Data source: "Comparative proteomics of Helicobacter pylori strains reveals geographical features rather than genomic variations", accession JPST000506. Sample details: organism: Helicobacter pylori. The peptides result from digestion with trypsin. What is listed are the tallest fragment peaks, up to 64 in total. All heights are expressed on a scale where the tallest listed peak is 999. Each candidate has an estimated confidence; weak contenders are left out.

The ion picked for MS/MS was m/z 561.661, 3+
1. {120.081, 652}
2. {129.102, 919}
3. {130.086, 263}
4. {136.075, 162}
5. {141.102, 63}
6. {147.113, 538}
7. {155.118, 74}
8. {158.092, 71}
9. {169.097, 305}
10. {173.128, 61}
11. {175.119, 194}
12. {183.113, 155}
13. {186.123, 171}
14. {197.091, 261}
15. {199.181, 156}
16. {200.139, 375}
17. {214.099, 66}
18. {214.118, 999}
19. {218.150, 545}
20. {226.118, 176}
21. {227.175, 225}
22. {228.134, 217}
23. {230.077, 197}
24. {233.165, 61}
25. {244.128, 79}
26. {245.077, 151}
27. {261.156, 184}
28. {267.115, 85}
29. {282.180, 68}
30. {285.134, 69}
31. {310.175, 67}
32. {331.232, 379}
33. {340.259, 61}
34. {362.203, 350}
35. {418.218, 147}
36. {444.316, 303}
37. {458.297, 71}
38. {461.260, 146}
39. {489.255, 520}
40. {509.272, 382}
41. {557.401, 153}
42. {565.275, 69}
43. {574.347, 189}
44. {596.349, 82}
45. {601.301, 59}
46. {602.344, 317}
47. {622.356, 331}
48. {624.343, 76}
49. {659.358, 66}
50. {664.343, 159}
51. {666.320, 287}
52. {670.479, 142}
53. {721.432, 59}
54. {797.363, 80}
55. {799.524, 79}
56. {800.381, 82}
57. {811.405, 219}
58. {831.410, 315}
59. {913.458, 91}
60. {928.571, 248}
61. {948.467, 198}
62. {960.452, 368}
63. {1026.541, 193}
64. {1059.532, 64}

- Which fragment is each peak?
  147.113 (y1 +K); 218.150 (y2 +A); 331.232 (y3 +L); 444.316 (y4 +I); 557.401 (y5 +I); 670.479 (y6 +I); 799.524 (y7 +E); 928.571 (y8 +E); 214.118 (b2 +VN); 129.102 (y1-H2O); 130.086 (y1-NH3); 200.139 (y2-H2O); 197.091 (b2-NH3); 310.175 (b3-NH3); 186.123 (a2); 340.259 (internal III)

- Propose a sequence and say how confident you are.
  VNINADKEEIIILAK
Match confidence: secure, 99%